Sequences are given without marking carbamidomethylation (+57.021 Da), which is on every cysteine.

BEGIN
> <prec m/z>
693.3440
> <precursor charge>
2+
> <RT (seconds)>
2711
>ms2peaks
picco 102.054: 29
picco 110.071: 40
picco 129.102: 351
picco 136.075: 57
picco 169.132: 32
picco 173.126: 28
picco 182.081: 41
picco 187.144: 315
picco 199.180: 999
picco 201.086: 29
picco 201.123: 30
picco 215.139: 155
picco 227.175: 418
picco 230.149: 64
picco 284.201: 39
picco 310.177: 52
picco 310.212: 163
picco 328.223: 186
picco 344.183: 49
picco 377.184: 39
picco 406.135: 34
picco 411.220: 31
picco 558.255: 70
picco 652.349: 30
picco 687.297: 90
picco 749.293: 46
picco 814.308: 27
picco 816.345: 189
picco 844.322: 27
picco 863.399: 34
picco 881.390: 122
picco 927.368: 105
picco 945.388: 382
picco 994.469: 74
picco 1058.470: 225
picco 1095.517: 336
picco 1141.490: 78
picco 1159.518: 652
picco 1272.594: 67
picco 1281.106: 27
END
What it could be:
  LITLEEEM(+15.99)TKY - 99%
Mass error: -4.4 ppm
Source protein: Protein disulfide-isomerase (P4HB, P07237)
Residues: 317-327
Fragment matches: 102.05 = immonium E, 136.08 = immonium Y, 182.08 = y1, 187.14 = int(IT-CO), 199.18 = a2, 215.14 = int(IT), 227.18 = b2, 230.15 = int(TK), 310.18 = y2, 310.21 = b3-H2O, 328.22 = b3, 344.18 = int(TLE), 377.18 = int(M(+15.99)TK), 411.22 = y3, 558.26 = y4, 687.30 = y5, 816.35 = y6, 881.39 = y7-CH4SO, 927.37 = y7-H2O, 945.39 = y7, 994.47 = y8-CH4SO, 1058.47 = y8, 1095.52 = y9-CH4SO, 1159.52 = y9, 1272.59 = y10

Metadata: The sample originates from Homo sapiens. Precursors were fragmented using HCD.